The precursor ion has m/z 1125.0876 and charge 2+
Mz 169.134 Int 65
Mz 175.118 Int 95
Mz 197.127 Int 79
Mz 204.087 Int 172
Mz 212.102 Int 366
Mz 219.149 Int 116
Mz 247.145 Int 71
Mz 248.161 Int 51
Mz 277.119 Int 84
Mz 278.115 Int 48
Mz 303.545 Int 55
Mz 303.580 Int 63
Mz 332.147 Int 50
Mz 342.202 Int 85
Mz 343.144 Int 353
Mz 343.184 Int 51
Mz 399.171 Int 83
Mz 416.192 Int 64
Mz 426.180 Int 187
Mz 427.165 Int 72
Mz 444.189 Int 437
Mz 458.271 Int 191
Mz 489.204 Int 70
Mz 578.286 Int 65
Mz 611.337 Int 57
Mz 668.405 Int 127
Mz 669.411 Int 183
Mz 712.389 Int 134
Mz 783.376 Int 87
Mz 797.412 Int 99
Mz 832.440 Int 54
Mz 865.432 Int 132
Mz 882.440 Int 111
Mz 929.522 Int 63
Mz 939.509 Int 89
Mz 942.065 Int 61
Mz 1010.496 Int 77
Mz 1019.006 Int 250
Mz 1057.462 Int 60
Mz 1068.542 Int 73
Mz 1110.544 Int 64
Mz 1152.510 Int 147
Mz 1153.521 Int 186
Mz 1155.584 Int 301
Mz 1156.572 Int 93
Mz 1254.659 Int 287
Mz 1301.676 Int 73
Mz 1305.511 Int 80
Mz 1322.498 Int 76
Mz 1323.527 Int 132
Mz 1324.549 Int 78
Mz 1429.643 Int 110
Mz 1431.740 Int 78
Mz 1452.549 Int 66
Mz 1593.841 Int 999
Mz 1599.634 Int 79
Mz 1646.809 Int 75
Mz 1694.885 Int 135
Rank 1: LVPNMTPE[Methyl]VVSEQVTSYLTK [favoured, 80%]; else anything else [outside chance, 20%]
Peak identities: 1593.841 y14; 444.189 int PNMT; 343.144 int PNM; 1155.584 y10; 1254.659 y11; 1019.006 y18(2+); 1694.885 y15; 712.389 y6; 797.412 y14(2+); 939.509 y8; 342.202 int E[Methyl]VV; 1010.496 y18-17(2+); 1068.542 y9; 611.337 y5; 248.161 y2

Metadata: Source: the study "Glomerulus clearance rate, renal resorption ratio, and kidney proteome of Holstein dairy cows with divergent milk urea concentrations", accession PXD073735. In terms of species, the sample is from Bos taurus. Recorded for this sample: strain: German Holstein; material: kidney cortex and medulla; medium: total mixed ration, 15% crude protein. Digestion of the proteins employed trypsin. The instrument used was Q Exactive HF.